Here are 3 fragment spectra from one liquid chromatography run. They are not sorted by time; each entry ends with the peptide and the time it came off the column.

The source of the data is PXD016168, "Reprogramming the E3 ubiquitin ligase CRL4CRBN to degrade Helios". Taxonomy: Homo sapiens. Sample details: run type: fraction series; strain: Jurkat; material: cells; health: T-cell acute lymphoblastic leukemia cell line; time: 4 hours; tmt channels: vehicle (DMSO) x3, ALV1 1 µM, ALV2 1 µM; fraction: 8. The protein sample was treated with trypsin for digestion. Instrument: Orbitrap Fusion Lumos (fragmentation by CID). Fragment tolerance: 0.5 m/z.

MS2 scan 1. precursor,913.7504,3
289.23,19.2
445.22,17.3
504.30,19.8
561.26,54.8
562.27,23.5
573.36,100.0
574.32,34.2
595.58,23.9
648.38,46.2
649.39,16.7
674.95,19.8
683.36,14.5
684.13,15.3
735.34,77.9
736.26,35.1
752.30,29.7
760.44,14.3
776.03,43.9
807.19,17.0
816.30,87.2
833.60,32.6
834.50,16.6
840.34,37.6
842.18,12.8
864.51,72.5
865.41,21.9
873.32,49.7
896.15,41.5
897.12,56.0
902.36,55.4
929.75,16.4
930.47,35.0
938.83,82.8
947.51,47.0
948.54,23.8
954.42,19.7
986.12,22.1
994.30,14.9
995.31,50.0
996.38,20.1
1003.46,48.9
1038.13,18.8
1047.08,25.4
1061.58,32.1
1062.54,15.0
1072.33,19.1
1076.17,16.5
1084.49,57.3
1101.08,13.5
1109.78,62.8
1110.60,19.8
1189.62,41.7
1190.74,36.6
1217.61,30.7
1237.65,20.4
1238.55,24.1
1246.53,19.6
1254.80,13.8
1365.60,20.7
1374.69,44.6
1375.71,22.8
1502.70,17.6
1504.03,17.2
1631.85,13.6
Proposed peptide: [TMT6plex]-SQQPYNNQGQQQNMESSGSQGGR, confident
Marked peaks: {"289.23": "y(3)", "504.30": "y(5)", "561.26": "y(6)", "648.38": "y(7)", "735.34": "y(8)", "864.51": "y(9)", "995.31": "y(10)", "1237.65": "y(12)", "1365.60": "y(13)", "683.36": "y(13)²⁺", "776.03": "y(15)²⁺", "840.34": "y(16)²⁺", "897.12": "y(17)²⁺", "445.22": "b(2)", "573.36": "b(3)", "833.60": "b(5)", "947.51": "b(6)", "1061.58": "b(7)", "1189.62": "b(8)", "1246.53": "b(9)", "1374.69": "b(10)", "1502.70": "b(11)", "752.30": "b(11)²⁺", "816.30": "b(12)²⁺", "873.32": "b(13)²⁺", "938.83": "b(14)²⁺", "1254.80": "b(21)²⁺", "930.47": "b(6)-NH3", "807.19": "b(12)-H2O²⁺", "929.75": "b(14)-H2O²⁺", "1109.78": "b(18)-H2O²⁺", "562.27": "y(6) 13C", "574.32": "b(3) 13C", "649.39": "y(7) 13C", "736.26": "y(8) 13C", "834.50": "b(5) 13C", "865.41": "y(9) 13C", "948.54": "b(6) 13C", "996.38": "y(10) 13C", "1062.54": "b(7) 13C", "1190.74": "b(8) 13C", "1375.71": "b(10) 13C"}
Elution time: 12.7 minutes

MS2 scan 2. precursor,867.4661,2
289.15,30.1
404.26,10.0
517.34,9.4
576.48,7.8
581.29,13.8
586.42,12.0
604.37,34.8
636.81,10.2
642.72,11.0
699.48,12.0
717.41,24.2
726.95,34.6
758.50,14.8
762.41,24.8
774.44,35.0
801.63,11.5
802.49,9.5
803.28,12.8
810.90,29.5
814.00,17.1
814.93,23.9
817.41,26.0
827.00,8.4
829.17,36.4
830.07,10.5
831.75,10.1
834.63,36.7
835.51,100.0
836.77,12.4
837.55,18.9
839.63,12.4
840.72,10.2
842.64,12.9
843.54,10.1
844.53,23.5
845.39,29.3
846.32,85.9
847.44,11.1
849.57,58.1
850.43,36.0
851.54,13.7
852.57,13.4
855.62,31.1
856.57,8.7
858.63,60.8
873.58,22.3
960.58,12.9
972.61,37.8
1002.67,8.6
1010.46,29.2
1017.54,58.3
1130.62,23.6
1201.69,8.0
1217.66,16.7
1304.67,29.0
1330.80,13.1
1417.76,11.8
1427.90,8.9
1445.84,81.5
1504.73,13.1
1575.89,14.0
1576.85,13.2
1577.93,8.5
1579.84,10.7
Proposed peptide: [TMT6plex]-SISSIGVVGTAEDNR, confident
Marked peaks: {"289.15": "y(2)", "404.26": "y(3)", "762.41": "y(7)", "960.58": "y(9)", "1017.54": "y(10)", "1130.62": "y(11)", "1217.66": "y(12)", "1304.67": "y(13)", "1417.76": "y(14)", "517.34": "b(3)", "717.41": "b(5)", "774.44": "b(6)", "873.58": "b(7)", "972.61": "b(8)", "1201.69": "b(11)", "1330.80": "b(12)", "1445.84": "b(13)", "586.42": "b(4)-H2O", "699.48": "b(5)-H2O", "855.62": "b(7)-H2O", "576.48": "a(4)", "604.37": "b(4) or y(5)", "858.63": "p-H2O²⁺", "856.57": "b(7)-H2O 13C"}
Elution time: 70.7 minutes

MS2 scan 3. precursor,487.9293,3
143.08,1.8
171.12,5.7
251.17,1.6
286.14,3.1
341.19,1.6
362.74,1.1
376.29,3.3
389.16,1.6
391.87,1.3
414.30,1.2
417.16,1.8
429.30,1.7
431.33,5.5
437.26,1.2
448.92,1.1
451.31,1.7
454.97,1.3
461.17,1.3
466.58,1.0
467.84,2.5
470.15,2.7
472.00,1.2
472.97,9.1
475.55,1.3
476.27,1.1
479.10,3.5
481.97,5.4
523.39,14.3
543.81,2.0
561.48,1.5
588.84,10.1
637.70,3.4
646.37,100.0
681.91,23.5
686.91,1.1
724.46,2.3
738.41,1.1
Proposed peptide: VADMALHYANK[TMT6plex], confident
Marked peaks: {"376.29": "y(1)", "724.46": "y(4)", "523.39": "y(7)²⁺", "588.84": "y(8)²⁺", "646.37": "y(9)²⁺", "681.91": "y(10)²⁺", "171.12": "b(2)", "286.14": "b(3)", "738.41": "b(7)", "543.81": "b(10)²⁺", "470.15": "b(5)-H2O", "481.97": "p-H2O³⁺"}
Elution time: 36.4 minutes